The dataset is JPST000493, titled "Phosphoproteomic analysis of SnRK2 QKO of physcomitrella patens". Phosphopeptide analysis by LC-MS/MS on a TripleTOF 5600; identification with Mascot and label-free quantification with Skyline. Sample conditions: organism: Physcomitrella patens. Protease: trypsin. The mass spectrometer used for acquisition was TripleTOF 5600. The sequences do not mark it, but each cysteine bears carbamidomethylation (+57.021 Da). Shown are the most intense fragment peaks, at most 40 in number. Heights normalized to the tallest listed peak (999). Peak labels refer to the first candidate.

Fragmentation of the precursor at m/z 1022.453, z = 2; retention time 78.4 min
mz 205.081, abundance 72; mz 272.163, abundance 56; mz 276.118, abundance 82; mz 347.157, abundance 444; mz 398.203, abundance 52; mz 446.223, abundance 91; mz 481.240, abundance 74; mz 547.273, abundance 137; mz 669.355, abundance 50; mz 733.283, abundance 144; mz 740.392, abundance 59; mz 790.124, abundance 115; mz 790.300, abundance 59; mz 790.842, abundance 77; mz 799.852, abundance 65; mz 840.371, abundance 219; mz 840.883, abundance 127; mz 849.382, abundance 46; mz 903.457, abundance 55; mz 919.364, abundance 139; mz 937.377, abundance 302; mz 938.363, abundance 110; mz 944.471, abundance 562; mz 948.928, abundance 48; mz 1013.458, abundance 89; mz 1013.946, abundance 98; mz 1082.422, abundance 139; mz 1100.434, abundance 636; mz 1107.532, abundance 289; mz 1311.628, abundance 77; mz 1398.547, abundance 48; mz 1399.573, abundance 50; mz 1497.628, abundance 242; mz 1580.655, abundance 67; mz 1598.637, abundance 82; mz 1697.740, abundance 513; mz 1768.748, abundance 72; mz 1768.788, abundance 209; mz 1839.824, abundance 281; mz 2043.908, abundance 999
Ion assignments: y2+ 205.081, int TVA 272.163, y3+ 276.118, y4+ 347.157, int PSNV 398.203, y5+ 446.223, y6+ 547.273, b8+ 733.283, b9+ 790.300, b10-H2O+ 919.364, b10+ 937.377, y10+ 944.471, precursor-H2O++ 1013.458, precursor-NH3++ 1013.946, b11-H2O+ 1082.422, b11+ 1100.434, y11+ 1107.532, y13+ 1311.628, b14+ 1398.547, b15+ 1497.628, b16-H2O+ 1580.655, b17+ 1697.740, b18+ 1768.788, b19+ 1839.824, precursor+ 2043.908
Leading candidate: M[Oxidation]GADDGGLGFYPSNVTVAAGE
ID confidence: 99%
Alternatives: nothing close
Formula: C87H130N22O33S
Theoretical neutral mass: 2042.8891 Da
Explained intensity: 82%
Backbone bonds with an ion: 10 of 20
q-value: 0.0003
Neutral mass: 2042.891 Da